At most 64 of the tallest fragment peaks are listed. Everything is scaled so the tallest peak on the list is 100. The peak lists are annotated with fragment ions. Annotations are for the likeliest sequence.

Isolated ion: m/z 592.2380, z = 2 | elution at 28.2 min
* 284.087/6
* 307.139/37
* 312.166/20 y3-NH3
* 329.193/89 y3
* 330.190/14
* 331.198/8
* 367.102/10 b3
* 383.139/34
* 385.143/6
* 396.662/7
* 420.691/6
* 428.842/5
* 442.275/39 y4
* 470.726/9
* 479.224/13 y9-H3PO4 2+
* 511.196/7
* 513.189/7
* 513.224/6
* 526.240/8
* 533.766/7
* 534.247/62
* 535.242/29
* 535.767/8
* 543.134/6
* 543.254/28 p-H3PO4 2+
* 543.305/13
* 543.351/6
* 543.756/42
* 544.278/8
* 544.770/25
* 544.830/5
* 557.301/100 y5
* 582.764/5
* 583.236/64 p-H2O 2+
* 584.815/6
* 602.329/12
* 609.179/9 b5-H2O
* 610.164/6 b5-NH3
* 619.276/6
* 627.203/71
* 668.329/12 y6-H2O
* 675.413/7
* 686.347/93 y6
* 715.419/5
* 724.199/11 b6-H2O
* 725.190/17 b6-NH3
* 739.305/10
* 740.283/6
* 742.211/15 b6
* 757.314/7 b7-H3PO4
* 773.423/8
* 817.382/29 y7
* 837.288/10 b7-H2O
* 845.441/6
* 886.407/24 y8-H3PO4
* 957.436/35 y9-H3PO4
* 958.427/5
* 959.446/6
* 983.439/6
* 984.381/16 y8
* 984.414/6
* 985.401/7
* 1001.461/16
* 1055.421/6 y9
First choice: QAS[Phospho]MEDIPGR
Confidence: 99%
Modifications: phosphorylation on S3; Molecular formula: C44H75N14O20PS; Theoretical neutral mass: 1182.4740 Da; Matched intensity: 54%; Organism: Homo sapiens; Precursor neutral mass: 1182.461 Da; Residues the ladder does not order: P8-R10

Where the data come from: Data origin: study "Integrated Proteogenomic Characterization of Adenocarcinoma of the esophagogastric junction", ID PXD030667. The sample was sourced from Homo sapiens. Digest: trypsin. What were the spectra measured on? autoflex.